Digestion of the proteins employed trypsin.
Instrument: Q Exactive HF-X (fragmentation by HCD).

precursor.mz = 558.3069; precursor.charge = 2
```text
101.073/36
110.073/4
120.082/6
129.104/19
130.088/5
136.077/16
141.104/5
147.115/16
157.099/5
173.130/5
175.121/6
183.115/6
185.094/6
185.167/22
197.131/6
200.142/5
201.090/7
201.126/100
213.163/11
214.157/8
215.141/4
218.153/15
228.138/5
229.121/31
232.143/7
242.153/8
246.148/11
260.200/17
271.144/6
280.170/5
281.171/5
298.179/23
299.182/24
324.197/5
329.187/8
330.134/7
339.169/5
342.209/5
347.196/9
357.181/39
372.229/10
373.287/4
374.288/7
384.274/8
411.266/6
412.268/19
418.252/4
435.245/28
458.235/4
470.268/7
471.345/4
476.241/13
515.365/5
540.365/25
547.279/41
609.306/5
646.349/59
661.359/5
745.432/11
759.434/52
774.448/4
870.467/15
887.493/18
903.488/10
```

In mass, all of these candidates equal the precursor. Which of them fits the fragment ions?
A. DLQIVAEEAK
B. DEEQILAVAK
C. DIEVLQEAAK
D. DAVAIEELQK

(A)

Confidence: 99%
Assignments:
ion	m/z
a2	201.126
y6	646.349
y7	759.434
y5	547.279
b3	357.181
imm(Q)	101.073
b2	229.121
y8-H2O++	435.245
internal IV-CO	185.167
y1-H2O	129.104
y8	887.493
y1	147.115
y2	218.153
y8-NH3	870.467
y4	476.241
internal IV	213.163
y3	347.196
internal LQ-CO	214.157
a3	329.187
internal LQ	242.153
internal AEE	330.134
b4	470.268
internal AE	201.090
y2-H2O	200.142
y1-NH3	130.088
b3-H2O	339.169
y4-H2O	458.235